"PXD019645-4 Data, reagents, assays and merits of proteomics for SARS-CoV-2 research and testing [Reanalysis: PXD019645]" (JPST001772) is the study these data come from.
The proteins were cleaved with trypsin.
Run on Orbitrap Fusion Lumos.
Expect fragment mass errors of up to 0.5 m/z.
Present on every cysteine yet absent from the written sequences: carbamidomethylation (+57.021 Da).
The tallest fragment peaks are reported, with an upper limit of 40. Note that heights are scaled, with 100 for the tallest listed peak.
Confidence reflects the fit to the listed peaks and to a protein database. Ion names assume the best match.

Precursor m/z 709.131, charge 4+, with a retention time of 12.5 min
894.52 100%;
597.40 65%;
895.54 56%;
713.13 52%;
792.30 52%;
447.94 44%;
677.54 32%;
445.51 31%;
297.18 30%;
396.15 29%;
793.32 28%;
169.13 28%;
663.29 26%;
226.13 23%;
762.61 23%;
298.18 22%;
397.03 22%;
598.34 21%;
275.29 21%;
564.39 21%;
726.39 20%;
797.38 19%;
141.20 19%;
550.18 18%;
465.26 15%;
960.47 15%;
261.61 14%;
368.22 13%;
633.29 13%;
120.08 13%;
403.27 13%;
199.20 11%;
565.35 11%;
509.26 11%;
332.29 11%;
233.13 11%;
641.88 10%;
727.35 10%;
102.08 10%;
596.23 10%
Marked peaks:
y8	894.52
y5	597.40
y8 iso1	895.54
b14(2+)	713.13
b6	792.30
y8(2+)	447.94
b13(2+)	677.54
b7(2+)	445.51
b6 iso1	793.32
b5	663.29
b15(2+)	762.61
y5 iso1	598.34
y6	726.39
y7	797.38
b4	550.18
b8	960.47
imm(F)	120.08
b3	403.27
b5(2+)	332.29
b12(2+)	641.88
y6 iso1	727.35
Suggested sequence: HHQFLEPAPAPGAAVLSSEPAEPLLVR (99%)
Molecular formula: C129H201N35O37 | Monoisotopic mass: 2832.4923 Da | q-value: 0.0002 | Order taken from the database: H1-Q3, P9-G12, L16-E19, P23-R27